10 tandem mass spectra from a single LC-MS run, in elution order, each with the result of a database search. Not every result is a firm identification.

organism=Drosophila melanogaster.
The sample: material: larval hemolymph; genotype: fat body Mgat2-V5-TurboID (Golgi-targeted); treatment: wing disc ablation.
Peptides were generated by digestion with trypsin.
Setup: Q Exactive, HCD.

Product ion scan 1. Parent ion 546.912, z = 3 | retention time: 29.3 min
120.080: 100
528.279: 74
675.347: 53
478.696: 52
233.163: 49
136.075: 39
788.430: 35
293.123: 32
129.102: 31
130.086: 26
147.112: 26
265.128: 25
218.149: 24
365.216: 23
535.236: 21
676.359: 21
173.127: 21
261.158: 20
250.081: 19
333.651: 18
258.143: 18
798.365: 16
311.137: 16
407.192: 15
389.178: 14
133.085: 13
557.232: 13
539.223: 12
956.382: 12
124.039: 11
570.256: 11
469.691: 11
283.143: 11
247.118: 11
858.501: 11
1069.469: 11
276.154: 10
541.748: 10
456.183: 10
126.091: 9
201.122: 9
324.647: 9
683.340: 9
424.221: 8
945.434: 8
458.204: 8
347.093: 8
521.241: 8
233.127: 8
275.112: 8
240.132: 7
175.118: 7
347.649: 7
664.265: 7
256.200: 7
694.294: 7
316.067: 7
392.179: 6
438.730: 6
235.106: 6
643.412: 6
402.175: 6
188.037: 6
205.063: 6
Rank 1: [+26.0157]-EHYTHFDLYMEK
Match probability: 0.80
Close rivals: anything else 0.20
Fragment ions:
- 120.080: imm. F
- 129.102: y1-H2O
- 130.086: y1-NH3
- 136.075: imm. Y
- 147.112: y1
- 258.143: y2-H2O
- 265.128: a2
- 275.112: b2-H2O
- 276.154: y2
- 293.123: b2
- 347.649: b5 2+
- 392.179: DLY internal
- 402.175: HYT internal
- 407.192: y3
- 456.183: b3
- 469.691: b7-H2O 2+
- 478.696: b7 2+
- 535.236: b8 2+
- 539.223: b4-H2O
- 541.748: y8 2+
- 557.232: b4
- 570.256: y4
- 683.340: y5
- 694.294: b5
- 798.365: y6
- 945.434: y7
- 956.382: b7
- 1069.469: b8

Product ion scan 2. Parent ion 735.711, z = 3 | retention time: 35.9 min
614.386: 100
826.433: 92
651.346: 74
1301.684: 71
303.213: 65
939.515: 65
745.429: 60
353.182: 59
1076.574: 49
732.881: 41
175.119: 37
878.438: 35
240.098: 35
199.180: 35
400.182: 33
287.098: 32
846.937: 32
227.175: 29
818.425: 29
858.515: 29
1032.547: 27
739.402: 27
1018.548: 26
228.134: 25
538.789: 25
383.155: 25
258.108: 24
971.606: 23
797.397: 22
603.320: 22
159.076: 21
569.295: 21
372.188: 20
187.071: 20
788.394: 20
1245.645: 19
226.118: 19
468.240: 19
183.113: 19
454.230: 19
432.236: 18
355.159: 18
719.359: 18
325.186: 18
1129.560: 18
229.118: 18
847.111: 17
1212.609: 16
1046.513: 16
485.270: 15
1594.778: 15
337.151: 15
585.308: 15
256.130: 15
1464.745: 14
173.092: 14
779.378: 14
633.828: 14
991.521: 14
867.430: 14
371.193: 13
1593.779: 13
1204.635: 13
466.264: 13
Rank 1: LN[+0.9840]GNLVEYPQHLSGLHAWR
Match probability: 0.90
Close rivals: LNGN[+0.9840]LVEYPQHLSGLHAWR 0.05
The site of the modification is ambiguous.
Modifications: deamidation on N2
Bond coverage: 15 of 18
Fragment ions for the leading candidate:
- 175.119: y1
- 226.118: PQ internal
- 228.134: NL internal
- 229.118: b2
- 287.098: N[+0.9840]GN internal
- 372.188: a4
- 383.155: b4-NH3
- 400.182: b4
- 432.236: y3
- 538.789: y9 2+
- 569.295: y4
- 651.346: y11 2+
- 732.881: y12 2+
- 739.402: y6
- 788.394: y13-H2O 2+
- 797.397: y13 2+
- 826.433: y7
- 846.937: y14 2+
- 878.438: b16-H2O 2+
- 939.515: y8
- 1046.513: y18 2+
- 1076.574: y9
- 1129.560: b10
- 1204.635: y10
- 1301.684: y11
- 1464.745: y12
- 1593.779: y13
- 1594.778: y13 13C

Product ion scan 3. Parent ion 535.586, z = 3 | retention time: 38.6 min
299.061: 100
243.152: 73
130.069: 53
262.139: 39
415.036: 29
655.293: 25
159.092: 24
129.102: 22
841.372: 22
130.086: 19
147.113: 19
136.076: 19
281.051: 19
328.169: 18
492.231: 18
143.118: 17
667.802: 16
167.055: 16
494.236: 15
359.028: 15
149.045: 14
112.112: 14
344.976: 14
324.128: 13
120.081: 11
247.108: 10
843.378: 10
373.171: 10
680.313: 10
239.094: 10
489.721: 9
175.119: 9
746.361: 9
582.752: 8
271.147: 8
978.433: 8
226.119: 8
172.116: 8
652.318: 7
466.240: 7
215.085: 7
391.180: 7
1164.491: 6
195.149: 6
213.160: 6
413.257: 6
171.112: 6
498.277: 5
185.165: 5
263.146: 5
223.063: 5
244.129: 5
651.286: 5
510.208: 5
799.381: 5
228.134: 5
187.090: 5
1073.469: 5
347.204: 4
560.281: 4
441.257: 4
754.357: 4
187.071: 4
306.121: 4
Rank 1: [+26.0157]-LMGLGEHWYTEDK
Match probability: 0.90
Close rivals: nothing close
Modifications: an acetaldehyde adduct on the N-terminus
Bond coverage: 11 of 12
Fragment ions:
- 112.112: a1
- 129.102: y1-H2O
- 130.086: y1-NH3
- 136.076: imm. Y
- 143.118: GL-CO internal
- 147.113: y1
- 159.092: imm. W
- 171.112: GL internal
- 187.071: GE internal
- 187.090: y3-H2O 2+
- 228.134: GLG internal
- 243.152: a2
- 244.129: y2-H2O
- 262.139: y2
- 271.147: b2
- 306.121: GEH-H2O internal
- 324.128: GEH internal
- 328.169: b3
- 373.171: y3-H2O
- 391.180: y3
- 413.257: a4
- 441.257: b4
- 489.721: y7 2+
- 492.231: y4
- 498.277: b5
- 510.208: GEHW internal
- 582.752: y9 2+
- 655.293: y5
- 667.802: y11 2+
- 746.361: b7-H2O
- 841.372: y6
- 978.433: y7
- 1164.491: y9

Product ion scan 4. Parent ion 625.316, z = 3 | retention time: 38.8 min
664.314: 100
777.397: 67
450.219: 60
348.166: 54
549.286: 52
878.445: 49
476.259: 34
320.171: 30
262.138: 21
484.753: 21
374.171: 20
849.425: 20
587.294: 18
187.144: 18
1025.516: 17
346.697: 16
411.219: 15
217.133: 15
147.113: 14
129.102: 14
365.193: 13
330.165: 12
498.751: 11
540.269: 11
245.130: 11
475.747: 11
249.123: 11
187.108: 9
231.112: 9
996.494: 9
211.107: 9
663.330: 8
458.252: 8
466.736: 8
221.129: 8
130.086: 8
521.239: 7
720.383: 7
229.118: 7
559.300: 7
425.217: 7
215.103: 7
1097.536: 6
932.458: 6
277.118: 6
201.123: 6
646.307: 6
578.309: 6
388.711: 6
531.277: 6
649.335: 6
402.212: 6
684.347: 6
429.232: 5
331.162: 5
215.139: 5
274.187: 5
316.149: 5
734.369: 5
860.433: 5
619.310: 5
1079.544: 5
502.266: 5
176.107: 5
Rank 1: LN[-17.0265]HKPFEFTLDVTSDK
Match probability: 0.55
Close rivals: anything else 0.45
Fragment ions:
- 129.102: y1-H2O
- 130.086: y1-NH3
- 147.113: y1
- 187.108: DV-CO internal
- 187.144: TL-CO internal
- 201.123: VT internal
- 211.107: b2
- 215.103: DV internal
- 215.139: TL internal
- 217.133: PF-CO internal
- 221.129: FT-CO internal
- 229.118: LD internal
- 231.112: FT-H2O internal
- 245.130: PF internal
- 249.123: FT internal
- 262.138: y2
- 277.118: FE internal
- 316.149: DVT internal
- 320.171: a3
- 330.165: TLD internal
- 331.162: y3-H2O
- 348.166: b3
- 374.171: PFE internal
- 425.217: b7 2+
- 429.232: TLDV internal
- 450.219: y4
- 458.252: b4-H2O
- 476.259: b4
- 498.751: b8 2+
- 502.266: KPFE internal
- 521.239: PFEF internal
- 531.277: y5-H2O
- 540.269: b9-H2O 2+
- 549.286: y5
- 619.310: precursor-H2O 3+
- 646.307: y6-H2O
- 663.330: b11 2+
- 664.314: y6
- 720.383: b6
- 777.397: y7
- 849.425: b7
- 860.433: y8-H2O
- 878.445: y8
- 996.494: b8
- 1025.516: y9
- 1097.536: b9

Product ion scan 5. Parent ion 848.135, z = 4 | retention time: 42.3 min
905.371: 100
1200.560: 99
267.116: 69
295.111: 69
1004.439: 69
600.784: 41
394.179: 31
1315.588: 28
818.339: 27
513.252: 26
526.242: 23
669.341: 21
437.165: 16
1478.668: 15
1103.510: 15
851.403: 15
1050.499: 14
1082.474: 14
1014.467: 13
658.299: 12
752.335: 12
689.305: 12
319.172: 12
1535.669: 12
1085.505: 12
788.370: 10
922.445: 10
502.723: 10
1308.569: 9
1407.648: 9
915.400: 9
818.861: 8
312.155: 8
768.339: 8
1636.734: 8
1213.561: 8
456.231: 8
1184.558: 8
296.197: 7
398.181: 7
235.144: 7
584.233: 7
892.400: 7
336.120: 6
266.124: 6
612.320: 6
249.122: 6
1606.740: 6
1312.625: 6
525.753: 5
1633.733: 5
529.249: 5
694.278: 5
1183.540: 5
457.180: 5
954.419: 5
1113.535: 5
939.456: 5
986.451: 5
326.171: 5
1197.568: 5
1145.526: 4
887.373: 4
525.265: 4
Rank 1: YMVYPYHQPEVAQFTGYDPVVSC[+45.9877]GVGHGSR
Match probability: 0.90
Close rivals: nothing close
Fragment ions:
- 249.122: FT internal
- 266.124: HQ internal
- 267.116: a2
- 295.111: b2
- 296.197: PVV internal
- 312.155: DPV internal
- 319.172: y3
- 326.171: y7-H2O 2+
- 336.120: GYD internal
- 394.179: b3
- 398.181: PYH internal
- 437.165: TGYD internal
- 456.231: y4
- 502.723: y10 2+
- 513.252: y5
- 525.265: PEVAQ internal
- 526.242: PYHQ internal
- 600.784: y12 2+
- 612.320: y6
- 658.299: y13 2+
- 669.341: y7
- 752.335: PYHQPE internal
- 768.339: y15 2+
- 818.339: y8
- 818.861: y16 2+
- 892.400: y17 2+
- 905.371: y9
- 954.419: b7
- 1004.439: y10
- 1082.474: b8
- 1085.505: y11-H2O
- 1103.510: y11
- 1145.526: y22-H2O 2+
- 1183.540: y12-NH3
- 1200.560: y12
- 1308.569: b10
- 1315.588: y13
- 1407.648: b11
- 1478.668: b12
- 1535.669: y15
- 1606.740: b13

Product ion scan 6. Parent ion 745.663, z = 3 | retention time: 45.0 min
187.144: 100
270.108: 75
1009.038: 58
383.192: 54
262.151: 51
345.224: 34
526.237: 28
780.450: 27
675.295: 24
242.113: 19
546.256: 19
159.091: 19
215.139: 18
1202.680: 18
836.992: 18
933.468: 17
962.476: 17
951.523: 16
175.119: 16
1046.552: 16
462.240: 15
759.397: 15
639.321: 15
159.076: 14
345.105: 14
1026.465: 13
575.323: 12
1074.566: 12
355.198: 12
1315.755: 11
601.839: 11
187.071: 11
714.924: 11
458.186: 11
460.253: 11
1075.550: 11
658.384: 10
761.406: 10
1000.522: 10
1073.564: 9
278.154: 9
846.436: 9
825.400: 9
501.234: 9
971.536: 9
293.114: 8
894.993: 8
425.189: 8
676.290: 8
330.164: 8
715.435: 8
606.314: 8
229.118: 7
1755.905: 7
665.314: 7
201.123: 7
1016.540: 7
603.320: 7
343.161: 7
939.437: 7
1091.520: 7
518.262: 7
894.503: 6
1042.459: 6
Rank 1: [+26.0157]-ENIYEYNQESNWLTM[+15.9949]MK
Match probability: 0.85
Close rivals: anything else 0.15
Modifications: an acetaldehyde adduct on the N-terminus and oxidation on M15
Bond coverage: 11 of 16
Fragment ions:
- 159.091: imm. W
- 242.113: a2
- 270.108: b2
- 278.154: y2
- 355.198: a3
- 383.192: b3
- 425.189: y3
- 462.240: y4-CH4SO
- 518.262: a4
- 526.237: y4
- 546.256: b4
- 575.323: y5-CH4SO
- 639.321: y5
- 675.295: b5
- 761.406: y6-CH4SO
- 825.400: y6
- 939.437: y7
- 962.476: y8-CH4SO
- 1026.465: y8
- 1091.520: y9-CH4SO

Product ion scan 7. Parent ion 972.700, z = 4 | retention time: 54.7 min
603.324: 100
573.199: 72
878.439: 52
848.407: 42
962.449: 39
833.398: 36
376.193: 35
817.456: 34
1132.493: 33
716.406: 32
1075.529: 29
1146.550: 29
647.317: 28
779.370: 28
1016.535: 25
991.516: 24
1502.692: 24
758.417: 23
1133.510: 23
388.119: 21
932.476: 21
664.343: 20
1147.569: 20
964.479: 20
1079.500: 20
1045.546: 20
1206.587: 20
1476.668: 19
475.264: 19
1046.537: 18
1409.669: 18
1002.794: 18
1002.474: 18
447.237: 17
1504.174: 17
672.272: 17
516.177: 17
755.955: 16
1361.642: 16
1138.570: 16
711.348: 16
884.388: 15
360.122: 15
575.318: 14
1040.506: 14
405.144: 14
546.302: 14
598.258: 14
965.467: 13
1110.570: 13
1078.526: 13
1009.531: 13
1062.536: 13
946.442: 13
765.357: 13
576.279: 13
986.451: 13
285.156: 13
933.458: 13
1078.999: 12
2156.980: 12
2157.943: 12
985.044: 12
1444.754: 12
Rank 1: [+26.0157]-DDMQGVVLPAHYEIHPWSYFDSQALEWAEHYK
Match probability: 0.85
Close rivals: anything else 0.15
Modifications: an acetaldehyde adduct on the N-terminus
Bond coverage: 16 of 31
Fragment ions:
- 285.156: QGV internal
- 360.122: a3
- 388.119: b3
- 447.237: y3
- 516.177: b4
- 573.199: b5
- 576.279: y4
- 647.317: y5
- 672.272: b6
- 711.348: PAHYEI internal
- 765.357: y18 3+
- 833.398: y6
- 962.449: y7
- 1075.529: y8
- 1078.999: y17 2+
- 1079.500: y17 2+ 13C
- 1146.550: y9
- 1361.642: y11
- 1476.668: y12
- 1502.692: y24 2+
- 2156.980: y17

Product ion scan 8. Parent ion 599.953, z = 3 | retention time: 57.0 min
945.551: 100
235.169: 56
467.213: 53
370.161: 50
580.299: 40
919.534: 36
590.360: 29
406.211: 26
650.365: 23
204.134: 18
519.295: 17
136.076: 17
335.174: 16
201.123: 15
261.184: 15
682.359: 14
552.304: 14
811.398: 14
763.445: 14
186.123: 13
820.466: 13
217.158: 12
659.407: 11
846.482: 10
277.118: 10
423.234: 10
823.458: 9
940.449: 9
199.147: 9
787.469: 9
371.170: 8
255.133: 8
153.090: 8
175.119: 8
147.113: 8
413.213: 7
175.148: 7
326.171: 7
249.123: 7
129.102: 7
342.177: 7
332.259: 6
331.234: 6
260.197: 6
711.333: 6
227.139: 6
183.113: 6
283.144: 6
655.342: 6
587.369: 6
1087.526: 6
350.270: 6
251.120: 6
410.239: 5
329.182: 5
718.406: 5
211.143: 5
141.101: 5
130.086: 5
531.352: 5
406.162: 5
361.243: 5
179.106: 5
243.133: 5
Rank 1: [+26.0157]-VEDPLMFEEYIAMGK
Match probability: 0.90
Close rivals: nothing close
Modifications: an acetaldehyde adduct on the N-terminus
Bond coverage: 13 of 14
Fragment ions:
- 129.102: y1-H2O
- 130.086: y1-NH3
- 136.076: imm. Y
- 147.113: y1
- 186.123: y2-H2O
- 204.134: y2
- 227.139: a2
- 255.133: b2
- 326.171: DPL internal
- 335.174: y3
- 370.161: b3
- 406.162: FEE internal
- 406.211: y4
- 467.213: b4
- 519.295: y5
- 552.304: a5
- 580.299: b5
- 682.359: y6
- 711.333: b6
- 811.398: y7
- 940.449: y8

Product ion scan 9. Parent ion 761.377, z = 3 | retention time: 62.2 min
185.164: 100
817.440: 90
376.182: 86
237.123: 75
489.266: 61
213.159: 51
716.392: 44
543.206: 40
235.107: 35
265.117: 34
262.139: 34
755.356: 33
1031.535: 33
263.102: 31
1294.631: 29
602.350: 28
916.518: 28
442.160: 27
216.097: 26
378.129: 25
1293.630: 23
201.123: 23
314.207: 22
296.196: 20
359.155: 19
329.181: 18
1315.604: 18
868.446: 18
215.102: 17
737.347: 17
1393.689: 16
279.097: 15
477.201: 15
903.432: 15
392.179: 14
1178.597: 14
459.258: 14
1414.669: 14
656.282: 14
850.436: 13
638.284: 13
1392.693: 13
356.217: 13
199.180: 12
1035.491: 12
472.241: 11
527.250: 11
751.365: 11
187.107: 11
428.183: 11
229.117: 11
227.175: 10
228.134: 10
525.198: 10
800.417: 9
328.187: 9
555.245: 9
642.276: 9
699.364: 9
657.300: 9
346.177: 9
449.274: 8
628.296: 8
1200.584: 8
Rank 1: LVTYYDIVDFDVTNLLNDK with a sodium ion in place of a proton (+21.982 Da); the site is not settled
Match probability: 0.90
Close rivals: nothing close
Fragment ions:
- 185.164: a2
- 187.107: DV-CO internal
- 199.180: LL-CO internal
- 201.123: VT internal
- 213.159: b2
- 215.102: DV internal
- 216.097: TN internal
- 227.175: LL internal
- 228.134: NL internal
- 229.117: DI internal
- 235.107: FD-CO internal
- 237.123: TY-CO internal
- 262.139: y2
- 263.102: FD internal
- 265.117: TY internal
- 279.097: YD internal
- 296.196: b3-H2O
- 314.207: b3
- 328.187: DIV internal
- 329.181: TNL internal
- 359.155: y3-NH3
- 376.182: y3
- 392.179: YDI internal
- 428.183: TYY internal
- 442.160: YYD internal
- 459.258: b4-H2O
- 472.241: y4-NH3
- 489.266: y4
- 527.250: VTYY internal
- 543.206: TYYD internal
- 555.245: YYDI internal
- 602.350: y5
- 699.364: y6-NH3
- 716.392: y6
- 737.347: b6-H2O
- 755.356: b6
- 800.417: y7-NH3
- 817.440: y7
- 850.436: b7-H2O
- 868.446: b7
- 903.432: y15 2+
- 1031.535: y9
- 1035.491: y17 2+
- 1178.597: y10
- 1315.604: y11
- 1414.669: y12

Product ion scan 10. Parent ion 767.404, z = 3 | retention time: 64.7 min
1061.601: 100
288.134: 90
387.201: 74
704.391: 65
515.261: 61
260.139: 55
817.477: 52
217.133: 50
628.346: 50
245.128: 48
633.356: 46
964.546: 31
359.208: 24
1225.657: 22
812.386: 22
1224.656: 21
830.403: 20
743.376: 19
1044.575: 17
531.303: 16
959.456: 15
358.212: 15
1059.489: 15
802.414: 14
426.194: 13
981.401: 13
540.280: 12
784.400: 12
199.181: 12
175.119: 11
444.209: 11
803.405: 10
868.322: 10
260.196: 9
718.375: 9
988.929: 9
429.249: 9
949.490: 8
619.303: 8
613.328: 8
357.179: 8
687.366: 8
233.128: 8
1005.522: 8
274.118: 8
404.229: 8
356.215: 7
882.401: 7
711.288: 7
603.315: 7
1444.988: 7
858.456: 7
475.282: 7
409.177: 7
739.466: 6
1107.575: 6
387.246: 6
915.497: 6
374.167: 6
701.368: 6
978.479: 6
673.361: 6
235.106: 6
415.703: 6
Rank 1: [+26.0157]-NFVQIDSFVYPFIAGTNTIK
Match probability: 0.90
Close rivals: nothing close
Modifications: an acetaldehyde adduct on the N-terminus
Bond coverage: 14 of 19
Fragment ions:
- 217.133: PF-CO internal
- 235.106: SF internal
- 245.128: PF internal
- 260.139: a2
- 260.196: y2
- 288.134: b2
- 357.179: QID internal
- 358.212: PFI internal
- 359.208: a3
- 374.167: GTNT internal
- 387.201: b3
- 429.249: PFIA internal
- 444.209: QIDS internal
- 475.282: y4
- 515.261: b4
- 531.303: y10 2+
- 628.346: b5
- 633.356: y6
- 687.366: y7-NH3
- 704.391: y7
- 743.376: b6
- 802.414: a7
- 812.386: b7-H2O
- 817.477: y8
- 830.403: b7
- 959.456: b8-H2O
- 964.546: y9
- 1044.575: y10-NH3
- 1061.601: y10
- 1224.656: y11
- 1225.657: y11 13C